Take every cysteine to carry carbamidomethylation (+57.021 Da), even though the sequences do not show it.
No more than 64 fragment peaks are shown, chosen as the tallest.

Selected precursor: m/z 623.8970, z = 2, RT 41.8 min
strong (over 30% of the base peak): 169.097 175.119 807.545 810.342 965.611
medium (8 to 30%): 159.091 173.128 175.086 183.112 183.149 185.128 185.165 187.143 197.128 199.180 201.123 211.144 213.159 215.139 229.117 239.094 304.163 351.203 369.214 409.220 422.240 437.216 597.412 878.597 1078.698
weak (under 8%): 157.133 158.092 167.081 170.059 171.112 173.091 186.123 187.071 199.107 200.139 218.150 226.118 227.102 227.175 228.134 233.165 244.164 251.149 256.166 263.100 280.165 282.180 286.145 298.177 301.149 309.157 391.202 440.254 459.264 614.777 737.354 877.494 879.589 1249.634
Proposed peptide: APISAPLPLLVR (firm)
Monoisotopic mass: 1245.7809 Da
Explained intensity: 59%
Bonds covered: 6 of 11
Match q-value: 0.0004
Measured neutral mass: 1245.779 Da
Order taken from the database: A1-P2, P6-L7, P8-V11
Peak annotations: y1-17 at 158.092; b2 at 169.097; internal IS-28 at 173.128; y1 at 175.119; internal IS-18 at 183.112; internal PI-28 at 183.149; internal LV-28 at 185.165; internal LL-28 at 199.180; internal IS at 201.123; internal PI at 211.144; internal LV at 213.159; internal LL at 227.175; internal PIS-18 at 280.165; b3 at 282.180; internal PIS at 298.177; b4-18 at 351.203; b4 at 369.214; b5-18 at 422.240; b5 at 440.254; y5 at 597.412; y7 at 807.545; y8 at 878.597; y9 at 965.611; y10 at 1078.698

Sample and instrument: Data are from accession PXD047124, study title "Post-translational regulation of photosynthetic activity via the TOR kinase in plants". Origin (species): Nicotiana benthamiana. Recorded for this sample: material: leaf; treatment: biotin labelling; time: 2 h; extract: streptavidin enrichment of biotinylated proteins. Digestion: trypsin. Spectra were acquired by HCD fragmentation; the instrument was Q Exactive.